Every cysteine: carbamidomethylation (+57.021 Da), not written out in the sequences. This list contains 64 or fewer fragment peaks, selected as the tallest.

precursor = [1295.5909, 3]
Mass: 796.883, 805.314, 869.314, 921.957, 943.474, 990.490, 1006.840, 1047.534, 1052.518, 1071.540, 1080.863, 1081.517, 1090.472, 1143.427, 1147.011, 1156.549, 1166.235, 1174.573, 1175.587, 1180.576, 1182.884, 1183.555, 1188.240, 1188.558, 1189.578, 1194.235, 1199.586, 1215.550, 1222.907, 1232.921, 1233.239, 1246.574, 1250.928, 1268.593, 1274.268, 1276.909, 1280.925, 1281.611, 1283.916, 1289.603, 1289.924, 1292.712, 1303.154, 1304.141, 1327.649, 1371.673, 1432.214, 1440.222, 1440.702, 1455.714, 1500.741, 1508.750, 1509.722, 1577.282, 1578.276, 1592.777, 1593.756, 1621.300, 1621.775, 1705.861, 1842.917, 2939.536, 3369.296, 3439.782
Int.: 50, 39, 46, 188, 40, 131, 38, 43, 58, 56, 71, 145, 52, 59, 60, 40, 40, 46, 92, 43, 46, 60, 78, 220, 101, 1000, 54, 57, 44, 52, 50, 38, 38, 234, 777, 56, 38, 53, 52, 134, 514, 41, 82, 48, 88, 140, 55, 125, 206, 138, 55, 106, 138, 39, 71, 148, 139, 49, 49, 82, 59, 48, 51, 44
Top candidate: (ac)-M(ox)DPNESHHHHQQQQLHHLHQQQQQQQQQQR - 0.90
PTMs: acetylation on the N-terminus and oxidation on M1
Precursor error: -1.2 ppm
Share of listed intensity explained: 61%
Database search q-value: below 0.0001
Peaks accounted for: 1194.235 [y28 3+] | 1274.268 [precursor-CH4SO 3+] | 1289.924 [precursor-NH3 3+] | 921.957 [y14 2+] | 1592.777 [y12] | 1371.673 [y21 2+] | 1455.714 [y11] | 1289.603 [precursor-H2O 3+] | 990.490 [y15 2+] | 1440.222 [y22 2+] | 1508.750 [y23 2+] | 1327.649 [y10] | 1303.154 [y20 2+] | 1705.861 [y13] | 1147.011 [b18 2+] | 1842.917 [y14] | 1143.427 [b9] | 1215.550 [b19 2+] | 1071.540 [y8] | 1199.586 [y9] | 1090.472 [b17 2+] | 796.883 [y12 2+] | 869.314 [b7] | 943.474 [y7] | 805.314 [b7-CH4SO] | 1577.282 [y24 2+]

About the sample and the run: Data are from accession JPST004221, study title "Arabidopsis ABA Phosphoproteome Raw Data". Species: Arabidopsis thaliana. The study tracks how the Arabidopsis phosphoproteome responds to abscisic acid over time in shoots and roots. Two-week-old wild-type Col-0 seedlings were treated with 50 µM ABA for 0, 15, 30 and 90 min, with three independent biological replicates per condition. Recorded for this sample: strain: Col-0; genotype: wild type; material: shoot; treatment: abscisic acid (ABA); dose: 50 µM; time: 90 min; extract: phosphopeptide enrichment (HAMMOC). Peptides were produced with trypsin as the protease. Instrument: Q Exactive; fragmentation: HCD.